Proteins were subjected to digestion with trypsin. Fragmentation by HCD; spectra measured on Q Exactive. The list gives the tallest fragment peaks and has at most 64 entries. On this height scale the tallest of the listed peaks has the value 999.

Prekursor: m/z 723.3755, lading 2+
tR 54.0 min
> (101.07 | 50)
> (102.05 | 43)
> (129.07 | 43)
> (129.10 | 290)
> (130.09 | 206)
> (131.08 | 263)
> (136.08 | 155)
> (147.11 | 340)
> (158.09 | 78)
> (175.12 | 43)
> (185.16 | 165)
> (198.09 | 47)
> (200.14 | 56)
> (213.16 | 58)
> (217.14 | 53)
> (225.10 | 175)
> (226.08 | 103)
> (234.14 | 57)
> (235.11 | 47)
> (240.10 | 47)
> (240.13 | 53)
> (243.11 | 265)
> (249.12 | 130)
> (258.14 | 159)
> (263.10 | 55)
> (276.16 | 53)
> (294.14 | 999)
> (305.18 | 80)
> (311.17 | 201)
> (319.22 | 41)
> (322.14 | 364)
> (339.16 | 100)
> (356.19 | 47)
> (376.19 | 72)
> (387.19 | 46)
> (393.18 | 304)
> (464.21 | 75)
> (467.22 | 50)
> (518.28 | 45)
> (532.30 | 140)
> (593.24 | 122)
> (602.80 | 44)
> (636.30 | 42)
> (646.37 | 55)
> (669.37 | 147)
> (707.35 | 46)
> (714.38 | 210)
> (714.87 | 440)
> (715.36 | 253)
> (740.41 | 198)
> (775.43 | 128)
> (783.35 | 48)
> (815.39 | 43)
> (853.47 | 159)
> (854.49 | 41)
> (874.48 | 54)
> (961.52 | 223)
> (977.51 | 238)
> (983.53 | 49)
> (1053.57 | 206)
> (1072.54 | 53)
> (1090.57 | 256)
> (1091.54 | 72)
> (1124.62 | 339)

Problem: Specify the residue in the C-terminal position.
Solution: K (lysine).

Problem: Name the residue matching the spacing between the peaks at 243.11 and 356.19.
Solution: The peaks are 113.08 apart, matching leucine or isoleucine (L/I) with residue mass 113.08.

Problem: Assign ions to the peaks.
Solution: 147.11 y1 | 276.16 y2 | 518.28 y4 | 646.37 y5 | 775.43 y6 | 874.48 y7 | 961.52 y8 | 1090.57 y9 | 243.11 b2 | 356.19 b3 | 129.10 y1-H2O | 130.09 y1-NH3 | 258.14 y2-H2O | 1072.54 y9-H2O | 225.10 b2-H2O | 226.08 b2-NH3 | 339.16 b3-NH3 | 467.22 b4-H2O | 783.35 b7-NH3 | 101.07 a1 | 714.38 parent-H2O(2+) | 714.87 parent-NH3(2+) | 102.05 imm. E

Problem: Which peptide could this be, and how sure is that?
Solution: QNIESVEKEIEK (prob. 0.99)

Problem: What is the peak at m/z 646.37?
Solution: Identity of m/z 646.37: y5 - the last 5 residues (KEIEK), charge 1+.

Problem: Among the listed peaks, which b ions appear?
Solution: b2 and b3.

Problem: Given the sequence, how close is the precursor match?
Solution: We calculate m/z 723.3777, so the error is -3.1 ppm.

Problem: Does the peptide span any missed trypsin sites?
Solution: Cleavage was missed after K8, for a total of 1.